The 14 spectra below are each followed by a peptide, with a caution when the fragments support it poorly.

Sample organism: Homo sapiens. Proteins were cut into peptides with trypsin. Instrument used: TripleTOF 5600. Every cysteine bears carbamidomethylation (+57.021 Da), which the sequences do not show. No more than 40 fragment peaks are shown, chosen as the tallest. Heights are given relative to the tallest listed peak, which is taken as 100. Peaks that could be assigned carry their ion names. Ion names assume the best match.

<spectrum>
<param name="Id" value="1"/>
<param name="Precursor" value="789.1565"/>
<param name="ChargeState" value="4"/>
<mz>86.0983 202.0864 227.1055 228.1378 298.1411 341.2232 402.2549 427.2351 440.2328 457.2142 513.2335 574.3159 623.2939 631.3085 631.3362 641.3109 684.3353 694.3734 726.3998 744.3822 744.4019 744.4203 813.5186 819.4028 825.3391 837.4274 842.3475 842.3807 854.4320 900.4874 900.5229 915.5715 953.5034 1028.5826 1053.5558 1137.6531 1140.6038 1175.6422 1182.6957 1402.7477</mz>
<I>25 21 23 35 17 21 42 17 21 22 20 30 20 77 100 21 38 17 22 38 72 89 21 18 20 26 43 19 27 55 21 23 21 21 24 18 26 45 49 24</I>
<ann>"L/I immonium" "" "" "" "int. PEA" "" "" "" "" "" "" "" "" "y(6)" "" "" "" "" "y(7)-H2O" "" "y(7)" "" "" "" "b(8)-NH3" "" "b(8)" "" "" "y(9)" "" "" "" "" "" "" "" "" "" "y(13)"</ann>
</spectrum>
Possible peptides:
  SNPEATNQPVTEQEILNIFQGVIGGDNIR: toss-up

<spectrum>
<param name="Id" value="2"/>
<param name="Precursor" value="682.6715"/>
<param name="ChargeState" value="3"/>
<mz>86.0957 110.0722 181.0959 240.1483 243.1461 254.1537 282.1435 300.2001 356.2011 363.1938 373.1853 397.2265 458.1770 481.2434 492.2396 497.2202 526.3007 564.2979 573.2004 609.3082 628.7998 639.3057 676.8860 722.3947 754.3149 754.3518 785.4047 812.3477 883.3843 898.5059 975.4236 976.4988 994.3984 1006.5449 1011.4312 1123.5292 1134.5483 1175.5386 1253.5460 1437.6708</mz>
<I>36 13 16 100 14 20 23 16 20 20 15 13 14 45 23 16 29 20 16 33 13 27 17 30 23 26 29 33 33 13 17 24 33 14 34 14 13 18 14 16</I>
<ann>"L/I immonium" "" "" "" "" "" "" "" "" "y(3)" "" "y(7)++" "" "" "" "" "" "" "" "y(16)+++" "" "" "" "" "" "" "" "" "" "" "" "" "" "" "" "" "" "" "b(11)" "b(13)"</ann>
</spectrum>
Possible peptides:
  GYDCIRGWASSALVFTSR: toss-up

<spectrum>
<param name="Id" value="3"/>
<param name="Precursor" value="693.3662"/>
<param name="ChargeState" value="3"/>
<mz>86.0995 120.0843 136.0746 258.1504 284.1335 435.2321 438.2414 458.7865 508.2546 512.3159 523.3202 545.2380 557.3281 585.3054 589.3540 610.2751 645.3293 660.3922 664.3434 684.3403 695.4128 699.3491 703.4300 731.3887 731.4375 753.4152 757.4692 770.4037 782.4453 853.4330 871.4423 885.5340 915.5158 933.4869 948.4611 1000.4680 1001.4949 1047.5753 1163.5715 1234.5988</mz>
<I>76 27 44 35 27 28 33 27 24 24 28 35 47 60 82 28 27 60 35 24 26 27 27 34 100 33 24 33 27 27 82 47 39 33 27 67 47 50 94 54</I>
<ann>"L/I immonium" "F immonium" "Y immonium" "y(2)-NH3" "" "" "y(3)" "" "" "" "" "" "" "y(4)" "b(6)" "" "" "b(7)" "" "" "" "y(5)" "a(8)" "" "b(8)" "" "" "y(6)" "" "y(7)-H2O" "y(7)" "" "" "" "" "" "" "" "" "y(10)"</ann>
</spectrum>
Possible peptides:
  HAPGLIAALAYETANFYQK: very likely
Source protein: BRO1 domain-containing protein BROX (BROX, Q5VW32)
Position in protein: 204-222

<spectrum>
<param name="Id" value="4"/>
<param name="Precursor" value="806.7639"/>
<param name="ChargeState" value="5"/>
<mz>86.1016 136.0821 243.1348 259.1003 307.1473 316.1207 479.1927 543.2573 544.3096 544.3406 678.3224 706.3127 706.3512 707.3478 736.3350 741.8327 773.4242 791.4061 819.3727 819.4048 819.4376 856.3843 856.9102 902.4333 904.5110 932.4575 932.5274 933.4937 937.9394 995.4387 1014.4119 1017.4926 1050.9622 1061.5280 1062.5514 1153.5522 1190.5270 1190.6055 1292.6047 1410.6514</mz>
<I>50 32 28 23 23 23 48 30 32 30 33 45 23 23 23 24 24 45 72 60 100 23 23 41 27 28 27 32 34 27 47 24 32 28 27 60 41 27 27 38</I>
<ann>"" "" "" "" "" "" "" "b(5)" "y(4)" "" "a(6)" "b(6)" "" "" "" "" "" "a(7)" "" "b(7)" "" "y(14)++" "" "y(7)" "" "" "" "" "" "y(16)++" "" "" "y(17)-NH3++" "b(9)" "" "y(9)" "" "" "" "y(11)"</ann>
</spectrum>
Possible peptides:
  DRAEAYLIEEMYDEAIQDYETAQEHNENDQQIR: very likely
Source protein: DnaJ homolog subfamily C member 3 (DNAJC3, Q13217)
Position in protein: 345-377

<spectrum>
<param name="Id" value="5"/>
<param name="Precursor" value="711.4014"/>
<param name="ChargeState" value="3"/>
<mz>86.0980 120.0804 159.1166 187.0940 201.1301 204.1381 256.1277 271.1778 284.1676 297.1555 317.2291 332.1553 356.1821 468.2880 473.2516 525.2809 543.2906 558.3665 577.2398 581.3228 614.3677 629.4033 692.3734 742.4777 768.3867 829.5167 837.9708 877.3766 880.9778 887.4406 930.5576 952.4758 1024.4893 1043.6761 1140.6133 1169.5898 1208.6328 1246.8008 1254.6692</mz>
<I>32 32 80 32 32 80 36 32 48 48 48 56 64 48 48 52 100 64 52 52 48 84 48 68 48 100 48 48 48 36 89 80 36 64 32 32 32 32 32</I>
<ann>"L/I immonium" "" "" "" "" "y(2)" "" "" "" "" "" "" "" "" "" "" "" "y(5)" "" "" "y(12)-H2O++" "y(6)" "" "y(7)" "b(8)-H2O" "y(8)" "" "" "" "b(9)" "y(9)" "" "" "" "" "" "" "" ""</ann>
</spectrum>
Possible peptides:
  SVENLATATTTLTSLAQLLGK: very likely
Source protein: GPI-anchor transamidase component PIGS (PIGS, Q96S52)
Position in protein: 431-451

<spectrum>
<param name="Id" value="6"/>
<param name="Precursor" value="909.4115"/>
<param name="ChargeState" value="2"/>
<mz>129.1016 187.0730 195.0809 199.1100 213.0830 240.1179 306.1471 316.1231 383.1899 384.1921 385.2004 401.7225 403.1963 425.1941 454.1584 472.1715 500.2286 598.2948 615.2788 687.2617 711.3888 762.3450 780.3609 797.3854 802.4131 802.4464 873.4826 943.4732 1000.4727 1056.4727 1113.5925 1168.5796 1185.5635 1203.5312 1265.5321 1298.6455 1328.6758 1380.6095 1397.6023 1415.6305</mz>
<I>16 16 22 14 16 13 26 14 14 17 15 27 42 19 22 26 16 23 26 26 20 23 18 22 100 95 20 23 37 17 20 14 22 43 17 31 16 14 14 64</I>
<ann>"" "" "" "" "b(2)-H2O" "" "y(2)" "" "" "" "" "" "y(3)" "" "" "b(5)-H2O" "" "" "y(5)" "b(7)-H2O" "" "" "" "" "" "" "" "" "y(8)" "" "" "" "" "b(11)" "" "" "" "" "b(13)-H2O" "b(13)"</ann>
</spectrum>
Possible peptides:
  ETDGSSQIKQEPDPTW: very likely
Source protein: General transcription factor II-I (GTF2I, P78347)
Position in protein: 983-998

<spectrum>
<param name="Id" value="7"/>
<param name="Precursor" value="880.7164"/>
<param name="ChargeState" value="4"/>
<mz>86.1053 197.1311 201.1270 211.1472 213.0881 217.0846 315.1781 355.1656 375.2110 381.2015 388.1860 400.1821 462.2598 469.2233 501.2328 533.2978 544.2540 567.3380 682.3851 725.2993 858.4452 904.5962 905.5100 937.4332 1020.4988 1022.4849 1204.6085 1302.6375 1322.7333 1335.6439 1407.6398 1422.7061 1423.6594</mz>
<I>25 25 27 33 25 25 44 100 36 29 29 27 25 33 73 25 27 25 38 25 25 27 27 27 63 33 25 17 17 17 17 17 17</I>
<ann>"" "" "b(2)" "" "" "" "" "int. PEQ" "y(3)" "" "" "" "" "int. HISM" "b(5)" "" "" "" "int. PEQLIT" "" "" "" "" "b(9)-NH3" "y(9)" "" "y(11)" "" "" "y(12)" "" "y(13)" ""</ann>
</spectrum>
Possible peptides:
  SLNADVPEQLITPLVSLGHISMLAPDQFASPMK: toss-up

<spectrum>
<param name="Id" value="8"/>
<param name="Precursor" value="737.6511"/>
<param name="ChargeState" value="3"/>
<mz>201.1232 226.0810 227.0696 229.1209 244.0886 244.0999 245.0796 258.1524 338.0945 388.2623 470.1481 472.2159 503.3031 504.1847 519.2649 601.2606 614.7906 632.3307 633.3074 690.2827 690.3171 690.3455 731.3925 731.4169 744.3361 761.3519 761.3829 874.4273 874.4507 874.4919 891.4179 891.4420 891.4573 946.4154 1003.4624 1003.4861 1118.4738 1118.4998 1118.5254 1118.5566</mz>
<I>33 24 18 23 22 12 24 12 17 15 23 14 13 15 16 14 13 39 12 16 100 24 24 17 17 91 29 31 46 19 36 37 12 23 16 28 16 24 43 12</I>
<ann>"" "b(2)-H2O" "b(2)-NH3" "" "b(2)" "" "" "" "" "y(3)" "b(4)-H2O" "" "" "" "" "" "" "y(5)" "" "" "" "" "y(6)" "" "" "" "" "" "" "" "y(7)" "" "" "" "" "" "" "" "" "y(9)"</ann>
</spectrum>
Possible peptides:
  ENEDENSSSTNLCVEDLQK: very likely
Source protein: Lymphoid-specific helicase (HELLS, Q9NRZ9)
Position in protein: 157-175

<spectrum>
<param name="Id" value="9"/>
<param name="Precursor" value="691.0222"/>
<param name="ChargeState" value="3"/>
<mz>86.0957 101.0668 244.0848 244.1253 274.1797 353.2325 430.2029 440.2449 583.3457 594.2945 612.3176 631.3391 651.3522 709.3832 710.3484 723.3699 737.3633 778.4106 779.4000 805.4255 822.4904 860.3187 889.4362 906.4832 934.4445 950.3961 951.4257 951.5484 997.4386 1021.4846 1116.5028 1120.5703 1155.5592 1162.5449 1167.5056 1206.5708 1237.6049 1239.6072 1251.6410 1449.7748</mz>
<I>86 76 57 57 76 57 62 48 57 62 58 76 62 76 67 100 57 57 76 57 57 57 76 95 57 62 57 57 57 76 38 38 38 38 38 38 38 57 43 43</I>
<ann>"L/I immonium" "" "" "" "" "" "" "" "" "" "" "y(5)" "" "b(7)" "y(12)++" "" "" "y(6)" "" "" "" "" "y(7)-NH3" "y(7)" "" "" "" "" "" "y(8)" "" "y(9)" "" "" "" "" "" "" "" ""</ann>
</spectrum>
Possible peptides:
  LAQEPLGLEVDQFLEDVR: very likely
Source protein: Ribosome biogenesis protein NOP53 (NOP53, Q9NZM5)
Position in protein: 51-68

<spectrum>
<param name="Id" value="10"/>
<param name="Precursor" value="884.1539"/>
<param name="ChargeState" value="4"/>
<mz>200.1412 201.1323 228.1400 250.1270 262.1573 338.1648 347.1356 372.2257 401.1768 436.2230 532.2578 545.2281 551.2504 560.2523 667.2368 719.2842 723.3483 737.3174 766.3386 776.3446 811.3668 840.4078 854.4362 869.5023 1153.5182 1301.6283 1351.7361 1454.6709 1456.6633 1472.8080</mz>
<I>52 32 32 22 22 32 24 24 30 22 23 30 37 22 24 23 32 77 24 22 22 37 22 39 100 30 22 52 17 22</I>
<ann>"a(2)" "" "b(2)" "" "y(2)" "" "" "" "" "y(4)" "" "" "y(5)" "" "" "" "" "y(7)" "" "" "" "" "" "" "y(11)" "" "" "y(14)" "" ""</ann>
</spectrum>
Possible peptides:
  NLFFQCMSQTLPTSNYFTTVSESLADDSSSR: toss-up

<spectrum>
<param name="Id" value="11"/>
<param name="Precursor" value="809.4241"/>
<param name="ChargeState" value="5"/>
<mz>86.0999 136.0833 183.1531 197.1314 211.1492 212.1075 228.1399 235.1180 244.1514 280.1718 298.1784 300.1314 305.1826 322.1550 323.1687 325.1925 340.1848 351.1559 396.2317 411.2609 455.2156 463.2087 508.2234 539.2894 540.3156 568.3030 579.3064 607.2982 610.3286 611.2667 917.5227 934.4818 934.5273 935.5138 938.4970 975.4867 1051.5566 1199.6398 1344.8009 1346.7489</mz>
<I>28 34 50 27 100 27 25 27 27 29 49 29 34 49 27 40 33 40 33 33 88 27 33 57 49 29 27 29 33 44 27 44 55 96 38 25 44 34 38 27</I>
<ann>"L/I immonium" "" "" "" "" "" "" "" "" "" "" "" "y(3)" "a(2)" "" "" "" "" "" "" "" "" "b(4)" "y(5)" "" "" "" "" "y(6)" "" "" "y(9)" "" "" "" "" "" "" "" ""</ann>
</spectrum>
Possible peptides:
  YWGTPIPIVHCPVCGPTPVPLEDLPVTLPNIASFTGK: toss-up

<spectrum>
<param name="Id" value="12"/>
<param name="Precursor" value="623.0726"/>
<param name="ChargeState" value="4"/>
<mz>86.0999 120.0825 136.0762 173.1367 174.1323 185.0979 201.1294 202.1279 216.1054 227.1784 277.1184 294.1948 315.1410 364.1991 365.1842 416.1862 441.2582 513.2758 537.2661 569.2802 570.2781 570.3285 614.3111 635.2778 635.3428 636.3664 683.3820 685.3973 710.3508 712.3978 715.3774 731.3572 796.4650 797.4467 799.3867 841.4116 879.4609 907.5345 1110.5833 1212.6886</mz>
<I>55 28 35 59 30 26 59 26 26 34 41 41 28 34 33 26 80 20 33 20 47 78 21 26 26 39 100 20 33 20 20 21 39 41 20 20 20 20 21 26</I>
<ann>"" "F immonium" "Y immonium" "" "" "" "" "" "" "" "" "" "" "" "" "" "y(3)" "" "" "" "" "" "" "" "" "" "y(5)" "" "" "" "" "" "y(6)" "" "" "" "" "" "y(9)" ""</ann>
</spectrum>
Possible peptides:
  TVYVGNLNSQTTTADQLLEFFK: toss-up

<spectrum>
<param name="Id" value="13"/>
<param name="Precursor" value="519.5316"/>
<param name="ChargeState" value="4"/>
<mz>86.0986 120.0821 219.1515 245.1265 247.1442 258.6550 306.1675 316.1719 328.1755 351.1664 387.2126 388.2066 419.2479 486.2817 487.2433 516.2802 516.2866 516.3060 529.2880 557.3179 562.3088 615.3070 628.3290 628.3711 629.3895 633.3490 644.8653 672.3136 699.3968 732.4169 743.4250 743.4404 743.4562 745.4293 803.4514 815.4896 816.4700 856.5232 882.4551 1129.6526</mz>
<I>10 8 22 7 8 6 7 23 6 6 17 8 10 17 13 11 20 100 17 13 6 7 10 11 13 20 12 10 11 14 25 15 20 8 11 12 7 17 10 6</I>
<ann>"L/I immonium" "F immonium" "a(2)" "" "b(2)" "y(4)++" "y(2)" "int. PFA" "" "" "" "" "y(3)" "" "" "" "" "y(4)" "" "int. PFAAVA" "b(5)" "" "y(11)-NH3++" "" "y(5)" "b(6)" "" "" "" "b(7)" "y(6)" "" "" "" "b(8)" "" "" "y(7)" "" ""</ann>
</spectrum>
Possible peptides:
  FVPFAAVAAANCINIPLMR: near certain

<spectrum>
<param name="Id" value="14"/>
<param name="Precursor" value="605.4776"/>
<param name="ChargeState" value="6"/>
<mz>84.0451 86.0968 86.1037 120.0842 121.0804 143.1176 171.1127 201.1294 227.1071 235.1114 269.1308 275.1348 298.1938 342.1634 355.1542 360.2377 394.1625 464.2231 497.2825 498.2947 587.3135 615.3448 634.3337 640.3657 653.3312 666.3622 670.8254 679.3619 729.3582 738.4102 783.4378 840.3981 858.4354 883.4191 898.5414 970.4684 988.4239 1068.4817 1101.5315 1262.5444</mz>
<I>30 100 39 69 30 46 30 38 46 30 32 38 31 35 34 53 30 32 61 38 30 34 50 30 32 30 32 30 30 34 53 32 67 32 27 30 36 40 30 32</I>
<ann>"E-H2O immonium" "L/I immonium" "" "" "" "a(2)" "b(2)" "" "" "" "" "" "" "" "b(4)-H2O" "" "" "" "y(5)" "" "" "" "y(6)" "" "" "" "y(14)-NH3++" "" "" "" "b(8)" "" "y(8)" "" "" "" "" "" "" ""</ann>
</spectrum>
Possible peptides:
  GISDPLTVFEQTEAAAREEILANGGSLSHHHGVGK: toss-up